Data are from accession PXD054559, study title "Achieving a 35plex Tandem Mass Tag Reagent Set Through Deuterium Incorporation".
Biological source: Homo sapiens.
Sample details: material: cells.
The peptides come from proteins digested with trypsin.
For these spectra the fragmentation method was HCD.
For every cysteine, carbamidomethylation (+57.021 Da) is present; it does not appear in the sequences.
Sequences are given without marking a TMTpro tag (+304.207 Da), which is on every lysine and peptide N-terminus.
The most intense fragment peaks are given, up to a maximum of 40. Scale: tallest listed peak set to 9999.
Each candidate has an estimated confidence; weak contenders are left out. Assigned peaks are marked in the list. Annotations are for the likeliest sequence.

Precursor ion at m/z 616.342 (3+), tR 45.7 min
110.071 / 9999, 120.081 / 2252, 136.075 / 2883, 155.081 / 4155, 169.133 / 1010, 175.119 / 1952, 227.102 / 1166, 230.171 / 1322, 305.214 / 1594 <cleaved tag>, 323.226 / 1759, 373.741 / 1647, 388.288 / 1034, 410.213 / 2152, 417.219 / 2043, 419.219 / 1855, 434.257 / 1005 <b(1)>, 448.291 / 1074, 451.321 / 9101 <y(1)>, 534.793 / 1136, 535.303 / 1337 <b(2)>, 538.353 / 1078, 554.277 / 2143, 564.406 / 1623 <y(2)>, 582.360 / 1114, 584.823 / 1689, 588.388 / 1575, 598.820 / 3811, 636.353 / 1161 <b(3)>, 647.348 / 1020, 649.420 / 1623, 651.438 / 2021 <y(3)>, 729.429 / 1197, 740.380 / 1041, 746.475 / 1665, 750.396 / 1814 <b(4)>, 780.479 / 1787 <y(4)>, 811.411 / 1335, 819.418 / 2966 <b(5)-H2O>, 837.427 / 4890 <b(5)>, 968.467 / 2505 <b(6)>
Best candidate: ETTNSMVESIK
Certainty: 99%
Mods: only the fixed ones
Share of listed intensity explained: 36%
Bond coverage: 10 of 10
From protein: Oxysterol-binding protein-related protein 9 (OSBPL9, Q96SU4)
Measured neutral mass: 1846.004 Da
Stretches of unproven order: none